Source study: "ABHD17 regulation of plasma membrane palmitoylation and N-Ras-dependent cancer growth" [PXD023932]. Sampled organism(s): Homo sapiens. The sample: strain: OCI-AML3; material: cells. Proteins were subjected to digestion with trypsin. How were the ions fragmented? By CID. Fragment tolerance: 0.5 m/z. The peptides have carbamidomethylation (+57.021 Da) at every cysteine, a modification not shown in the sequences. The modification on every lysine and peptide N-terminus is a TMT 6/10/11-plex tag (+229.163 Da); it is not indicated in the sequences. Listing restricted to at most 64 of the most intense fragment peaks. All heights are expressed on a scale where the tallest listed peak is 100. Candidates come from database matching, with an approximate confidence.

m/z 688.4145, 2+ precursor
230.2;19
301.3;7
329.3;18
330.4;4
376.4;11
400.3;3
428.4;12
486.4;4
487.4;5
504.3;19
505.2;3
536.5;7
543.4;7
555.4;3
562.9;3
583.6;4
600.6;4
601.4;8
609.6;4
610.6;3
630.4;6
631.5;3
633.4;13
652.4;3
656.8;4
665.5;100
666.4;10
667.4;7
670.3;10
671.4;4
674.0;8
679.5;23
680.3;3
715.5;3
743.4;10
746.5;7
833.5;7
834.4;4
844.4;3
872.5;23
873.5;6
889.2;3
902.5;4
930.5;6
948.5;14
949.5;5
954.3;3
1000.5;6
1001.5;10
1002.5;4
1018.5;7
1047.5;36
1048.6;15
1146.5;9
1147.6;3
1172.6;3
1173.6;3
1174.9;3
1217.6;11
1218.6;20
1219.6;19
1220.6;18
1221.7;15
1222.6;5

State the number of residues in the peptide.
Residue count: 8.

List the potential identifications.
VVS[Formyl]SIEQK 90%

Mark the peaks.
376.4 y1
504.3 y2
633.4 y3
746.5 y4
833.5 y5
948.5 y6
1047.5 y7
329.3 b1
428.4 b2
543.4 b3
630.4 b4
743.4 b5
872.5 b6
1000.5 b7
486.4 y2-H2O
930.5 y6-H2O
301.3 a1
400.3 a2
715.5 a5
679.5 p-H2O^2
505.2 y2 iso1
631.5 b4 iso1
834.4 y5 iso1
873.5 b6 iso1
949.5 y6 iso1
1048.6 y7 iso1

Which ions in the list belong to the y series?
y1, y2, y3, y4, y5, y6 and y7.